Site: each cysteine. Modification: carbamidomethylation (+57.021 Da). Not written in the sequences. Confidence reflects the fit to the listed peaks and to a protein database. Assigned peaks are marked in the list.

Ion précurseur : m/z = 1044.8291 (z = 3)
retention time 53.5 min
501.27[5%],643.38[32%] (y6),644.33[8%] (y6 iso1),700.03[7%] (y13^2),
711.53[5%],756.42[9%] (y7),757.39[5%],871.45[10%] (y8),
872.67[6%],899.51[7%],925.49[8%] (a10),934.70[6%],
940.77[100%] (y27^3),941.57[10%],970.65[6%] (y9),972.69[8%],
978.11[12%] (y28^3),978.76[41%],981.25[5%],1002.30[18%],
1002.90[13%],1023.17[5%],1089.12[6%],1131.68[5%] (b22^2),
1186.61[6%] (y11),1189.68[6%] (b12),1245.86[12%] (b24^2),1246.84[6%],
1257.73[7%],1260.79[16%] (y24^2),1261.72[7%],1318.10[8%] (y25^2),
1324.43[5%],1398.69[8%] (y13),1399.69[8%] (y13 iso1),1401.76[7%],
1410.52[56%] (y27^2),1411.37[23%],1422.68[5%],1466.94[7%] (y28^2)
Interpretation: SILPSDGGPEVHFPADDPDTDVDIPTAQAR (prob. 0.90)
Modified residues: none | Chemical formula: C135H206N36O50 | Precursor mass error: -0.9 ppm | Backbone bonds with an ion: 11 of 29 | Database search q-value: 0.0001 | Protein match: Uncharacterized protein (Tb10.61.0190, Q387Q6) | Protein's organism: Trypanosoma brucei | Measured neutral mass: 3131.465 Da

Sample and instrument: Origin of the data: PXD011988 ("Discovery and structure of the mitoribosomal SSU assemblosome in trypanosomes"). The analysed material came from Trypanosoma brucei brucei TREU927. The proteins were cleaved with trypsin. The mass spectrometer was LTQ Orbitrap Elite. Fragment masses are of low resolution, good to about 0.5 m/z.